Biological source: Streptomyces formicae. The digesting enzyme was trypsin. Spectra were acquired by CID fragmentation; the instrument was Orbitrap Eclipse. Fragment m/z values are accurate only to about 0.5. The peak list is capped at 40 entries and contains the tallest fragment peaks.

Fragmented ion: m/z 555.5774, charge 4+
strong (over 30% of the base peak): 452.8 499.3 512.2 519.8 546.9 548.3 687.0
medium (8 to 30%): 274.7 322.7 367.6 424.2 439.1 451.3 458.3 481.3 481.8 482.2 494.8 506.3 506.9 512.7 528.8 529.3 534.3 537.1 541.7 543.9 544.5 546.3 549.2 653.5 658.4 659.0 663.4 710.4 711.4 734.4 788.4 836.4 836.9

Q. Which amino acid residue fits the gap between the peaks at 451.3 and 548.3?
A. Taking the difference yields 97.0, in agreement with proline (P), residue mass 97.1.

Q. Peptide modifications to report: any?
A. Yes. Modification entry: a TMTpro tag on the N-terminus, a TMTpro tag on K10 and a TMTpro tag on K13.

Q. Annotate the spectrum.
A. [(451.3, "y1"), (548.3, "y2"), (274.7, "y2(2+)"), (658.4, "y6(2+)"), (687.0, "y7(2+)"), (519.8, "y9(3+)"), (534.3, "b3"), (734.4, "b5"), (424.2, "b6(2+)"), (452.8, "b7(2+)"), (481.8, "b8(2+)"), (836.4, "b11(2+)"), (506.3, "a3"), (663.4, "y3 or b4"), (549.2, "y2 M+1")]

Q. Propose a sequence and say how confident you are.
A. [+304.2071]-GATEALGGYK[+304.2071]DPK[+304.2071] - 0.99

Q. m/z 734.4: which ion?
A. The annotation at m/z 734.4 is b5, which stands for the first 5 residues (GATEA), charge 1+.

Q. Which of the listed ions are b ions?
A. b3, b5, b6, b7, b8 and b11.

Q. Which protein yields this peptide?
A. Elongation factor 4 (lepA, A0ABY3WZA8), residues 299 to 311.

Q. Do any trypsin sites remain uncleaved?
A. Yes, 1: after K10.